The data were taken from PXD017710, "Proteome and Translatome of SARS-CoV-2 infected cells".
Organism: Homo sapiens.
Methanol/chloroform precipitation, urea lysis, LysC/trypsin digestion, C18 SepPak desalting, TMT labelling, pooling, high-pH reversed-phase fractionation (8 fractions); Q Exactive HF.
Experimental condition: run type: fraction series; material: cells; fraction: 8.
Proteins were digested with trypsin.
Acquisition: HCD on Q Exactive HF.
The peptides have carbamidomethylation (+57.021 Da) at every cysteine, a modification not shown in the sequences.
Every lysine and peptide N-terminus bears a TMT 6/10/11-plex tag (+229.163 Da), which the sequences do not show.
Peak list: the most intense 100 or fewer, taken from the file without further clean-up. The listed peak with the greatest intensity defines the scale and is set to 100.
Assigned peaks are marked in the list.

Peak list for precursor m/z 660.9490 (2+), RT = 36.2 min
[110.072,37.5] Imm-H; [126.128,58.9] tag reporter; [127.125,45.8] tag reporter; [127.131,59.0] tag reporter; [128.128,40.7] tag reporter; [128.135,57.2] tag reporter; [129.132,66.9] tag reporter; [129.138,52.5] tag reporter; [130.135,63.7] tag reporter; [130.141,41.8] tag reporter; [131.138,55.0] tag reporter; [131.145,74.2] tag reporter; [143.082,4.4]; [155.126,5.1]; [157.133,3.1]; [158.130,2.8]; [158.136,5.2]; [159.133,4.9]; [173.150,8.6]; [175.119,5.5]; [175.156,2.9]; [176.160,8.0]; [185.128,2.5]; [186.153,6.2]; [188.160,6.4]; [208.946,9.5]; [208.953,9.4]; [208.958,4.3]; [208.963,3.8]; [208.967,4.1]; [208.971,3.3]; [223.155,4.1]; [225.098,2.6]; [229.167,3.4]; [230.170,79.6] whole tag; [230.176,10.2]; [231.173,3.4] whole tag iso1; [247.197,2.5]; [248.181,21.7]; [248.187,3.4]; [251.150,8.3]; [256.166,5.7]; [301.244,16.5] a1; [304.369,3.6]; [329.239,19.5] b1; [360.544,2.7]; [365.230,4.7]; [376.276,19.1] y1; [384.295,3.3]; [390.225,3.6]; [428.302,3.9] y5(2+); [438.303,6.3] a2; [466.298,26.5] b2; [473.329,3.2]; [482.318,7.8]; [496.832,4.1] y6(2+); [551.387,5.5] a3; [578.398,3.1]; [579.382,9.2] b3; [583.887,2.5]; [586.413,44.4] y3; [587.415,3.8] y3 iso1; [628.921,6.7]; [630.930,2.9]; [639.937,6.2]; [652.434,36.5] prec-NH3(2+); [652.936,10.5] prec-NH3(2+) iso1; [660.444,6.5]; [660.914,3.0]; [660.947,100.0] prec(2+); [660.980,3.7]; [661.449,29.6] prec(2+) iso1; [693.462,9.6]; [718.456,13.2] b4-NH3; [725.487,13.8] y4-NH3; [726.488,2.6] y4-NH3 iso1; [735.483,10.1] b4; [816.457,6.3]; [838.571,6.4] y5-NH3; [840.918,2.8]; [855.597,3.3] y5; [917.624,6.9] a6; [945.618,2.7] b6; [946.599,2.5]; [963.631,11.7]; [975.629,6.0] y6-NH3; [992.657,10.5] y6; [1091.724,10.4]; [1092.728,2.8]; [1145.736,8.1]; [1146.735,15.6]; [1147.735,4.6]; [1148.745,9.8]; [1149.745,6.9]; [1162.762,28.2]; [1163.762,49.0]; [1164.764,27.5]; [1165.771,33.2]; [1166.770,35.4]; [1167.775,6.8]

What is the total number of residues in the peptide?
Residue count: 7.

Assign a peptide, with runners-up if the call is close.
VHLRPLK [very high]

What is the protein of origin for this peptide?
Mitochondrial inner membrane m-AAA protease component AFG3L2 (AFG3L2, Q9Y4W6), residues 489 to 495.

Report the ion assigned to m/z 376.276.
The peak at m/z 376.276 belongs to y1, i.e. the last residue (K), charge 1+.